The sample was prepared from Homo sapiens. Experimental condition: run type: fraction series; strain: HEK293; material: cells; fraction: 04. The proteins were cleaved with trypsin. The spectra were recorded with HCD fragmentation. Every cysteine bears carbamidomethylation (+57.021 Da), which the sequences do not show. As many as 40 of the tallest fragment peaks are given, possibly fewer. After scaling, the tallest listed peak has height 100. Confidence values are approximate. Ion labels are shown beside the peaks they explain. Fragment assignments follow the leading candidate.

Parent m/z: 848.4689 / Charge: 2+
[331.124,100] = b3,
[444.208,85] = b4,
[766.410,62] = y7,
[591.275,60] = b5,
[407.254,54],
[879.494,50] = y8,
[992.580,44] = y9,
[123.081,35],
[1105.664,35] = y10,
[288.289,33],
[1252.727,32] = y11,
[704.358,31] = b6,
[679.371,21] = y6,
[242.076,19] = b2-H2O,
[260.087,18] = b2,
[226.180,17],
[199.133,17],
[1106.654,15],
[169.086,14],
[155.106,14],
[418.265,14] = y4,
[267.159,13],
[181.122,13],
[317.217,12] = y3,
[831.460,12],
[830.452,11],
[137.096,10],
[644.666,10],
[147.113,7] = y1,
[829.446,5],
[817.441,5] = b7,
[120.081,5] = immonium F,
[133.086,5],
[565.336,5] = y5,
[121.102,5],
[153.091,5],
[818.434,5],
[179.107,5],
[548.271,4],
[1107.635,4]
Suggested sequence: (carb)-SEALFLLLSNFTGLK
ID confidence: 0.99
Other possibilities: none found
Modifications: carbamylation on the N-terminus
Chemical formula: C79H126N18O23
Calculated monoisotopic mass: 1694.9243 Da
Error: -0.6 ppm
Intensity explained: 66%
Cleavages seen: 12 of 14
Protein match: Prolyl 3-hydroxylase OGFOD1 (OGFOD1, Q8N543)
Residues: 350-364
Measured neutral mass: 1694.923 Da
Order taken from the database: S1-E2, G13-L14